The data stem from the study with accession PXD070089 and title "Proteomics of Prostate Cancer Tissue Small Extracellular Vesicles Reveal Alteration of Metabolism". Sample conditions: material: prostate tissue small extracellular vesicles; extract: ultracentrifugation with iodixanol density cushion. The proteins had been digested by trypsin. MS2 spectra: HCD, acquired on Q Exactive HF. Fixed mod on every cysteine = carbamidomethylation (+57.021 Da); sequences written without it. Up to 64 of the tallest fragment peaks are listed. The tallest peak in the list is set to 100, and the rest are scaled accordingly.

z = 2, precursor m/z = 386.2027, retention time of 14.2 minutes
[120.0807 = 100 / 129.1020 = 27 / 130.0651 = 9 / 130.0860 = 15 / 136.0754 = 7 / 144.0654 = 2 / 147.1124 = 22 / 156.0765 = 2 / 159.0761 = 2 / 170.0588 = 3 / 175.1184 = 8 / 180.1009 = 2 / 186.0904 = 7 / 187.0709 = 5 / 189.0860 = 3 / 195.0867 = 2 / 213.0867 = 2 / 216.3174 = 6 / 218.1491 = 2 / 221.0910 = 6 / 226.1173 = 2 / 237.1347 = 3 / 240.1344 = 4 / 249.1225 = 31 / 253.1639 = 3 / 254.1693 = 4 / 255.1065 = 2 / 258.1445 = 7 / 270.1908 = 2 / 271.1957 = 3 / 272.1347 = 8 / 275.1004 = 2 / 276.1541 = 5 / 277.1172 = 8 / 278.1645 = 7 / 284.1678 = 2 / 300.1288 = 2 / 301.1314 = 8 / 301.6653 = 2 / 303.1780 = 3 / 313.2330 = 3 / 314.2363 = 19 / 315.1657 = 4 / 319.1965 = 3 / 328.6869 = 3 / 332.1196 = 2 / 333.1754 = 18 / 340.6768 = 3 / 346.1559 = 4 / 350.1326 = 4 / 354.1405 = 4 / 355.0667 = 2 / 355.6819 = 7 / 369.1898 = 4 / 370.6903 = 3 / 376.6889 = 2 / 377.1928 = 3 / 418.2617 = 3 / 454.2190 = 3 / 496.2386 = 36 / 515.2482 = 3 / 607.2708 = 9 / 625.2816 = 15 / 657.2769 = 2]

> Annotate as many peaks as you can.
| m/z | ion |
|---|---|
| 129.10 | y(1)-H2O |
| 130.09 | y(1)-NH3 |
| 147.11 | y(1) |
| 189.09 | a(2) |
| 218.15 | y(2) |
| 278.16 | y(5) 2+ |
| 319.20 | y(3) |
| 328.69 | y(6) 2+ |
| 354.14 | b(3) |
| 377.19 | p-H2O 2+ |
| 418.26 | y(4) |
| 625.28 | b(6) |

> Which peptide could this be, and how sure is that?
DTHVTAK
Match confidence: very high
Alternative assignments: -

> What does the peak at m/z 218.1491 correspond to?
The ion y(2) accounts for m/z 218.1491: the last 2 residues (AK), charge 1+.

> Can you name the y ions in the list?
y1, y2, y3, y4, y5 and y6.

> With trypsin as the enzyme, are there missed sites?
No.